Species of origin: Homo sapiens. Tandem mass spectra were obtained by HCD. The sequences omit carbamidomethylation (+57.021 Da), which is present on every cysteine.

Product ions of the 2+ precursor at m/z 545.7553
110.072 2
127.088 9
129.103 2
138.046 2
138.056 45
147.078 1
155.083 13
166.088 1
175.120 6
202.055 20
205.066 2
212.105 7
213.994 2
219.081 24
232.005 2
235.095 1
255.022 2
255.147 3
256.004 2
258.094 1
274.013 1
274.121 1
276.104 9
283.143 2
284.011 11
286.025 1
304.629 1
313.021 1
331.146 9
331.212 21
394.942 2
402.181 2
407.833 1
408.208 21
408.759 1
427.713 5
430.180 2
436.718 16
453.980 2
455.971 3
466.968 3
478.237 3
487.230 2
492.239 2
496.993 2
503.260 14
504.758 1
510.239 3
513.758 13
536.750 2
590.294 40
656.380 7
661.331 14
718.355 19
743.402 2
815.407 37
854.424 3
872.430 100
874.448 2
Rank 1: AM(ox)GPGASGDGVR (near certain, 99%)
Mods: oxidation on M2
From protein: Sodium/glucose cotransporter 4 (SLC5A9, Q2M3M2)
Protein positions: 7-18
Taxon: Homo sapiens
Precursor neutral mass: 1089.496 Da
Residues whose order the peaks leave open: G8-D9, G10-V11
Marked peaks:
155.083,b2-CH4SO+
175.120,y1+
205.066,int. M(ox)G
212.105,b3-CH4SO+
219.081,b2+
258.094,b3-H2O+
276.104,b3+
283.143,int. GPGA
331.212,y3+
402.181,a5+
408.208,y9++
427.713,y10-H2O++
430.180,b5+
436.718,y10++
478.237,y11-CH4SO++
503.260,y5+
510.239,y11++
513.758,parent-CH4SO++
536.750,parent-H2O++
590.294,y6+
661.331,y7+
718.355,y8+
815.407,y9+
854.424,y10-H2O+
872.430,y10+